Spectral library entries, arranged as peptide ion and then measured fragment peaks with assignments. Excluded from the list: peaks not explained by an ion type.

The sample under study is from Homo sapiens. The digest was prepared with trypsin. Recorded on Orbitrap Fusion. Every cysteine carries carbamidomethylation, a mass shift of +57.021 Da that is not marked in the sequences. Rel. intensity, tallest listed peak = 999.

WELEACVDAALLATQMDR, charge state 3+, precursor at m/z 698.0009
BEGIN PEAKS
• (159.091 87) [immonium W]
• (175.118 244) [y1]
• (230.113 69) [internal-TQ]
• (288.134 50) [a2]
• (290.145 137) [y2]
• (316.129 187) [b2]
• (375.134 70) [internal-CVD]
• (417.711 69) [y7²⁺]
• (421.187 222) [y3]
• (429.213 64) [b3]
• (446.171 66) [internal-ACVD]
• (549.246 256) [y4]
• (558.256 74) [b4]
• (629.293 72) [b5]
• (650.295 661) [y5]
• (691.999 296) [parent-H2O³⁺]
• (692.333 548) [parent-H2O³⁺ 13C]
• (703.320 109) [y6-H2O]
• (721.332 999) [y6]
• (789.327 84) [b6]
• (816.401 77) [y7-H2O]
• (834.416 587) [y7]
• (888.394 45) [b7]
• (947.500 196) [y8]
• (1003.423 95) [b8]
• (1018.535 72) [y9]
• (1074.462 100) [b9]
• (1145.496 264) [b10]
• (1258.580 138) [b11]
END PEAKS
P(correct): 0.99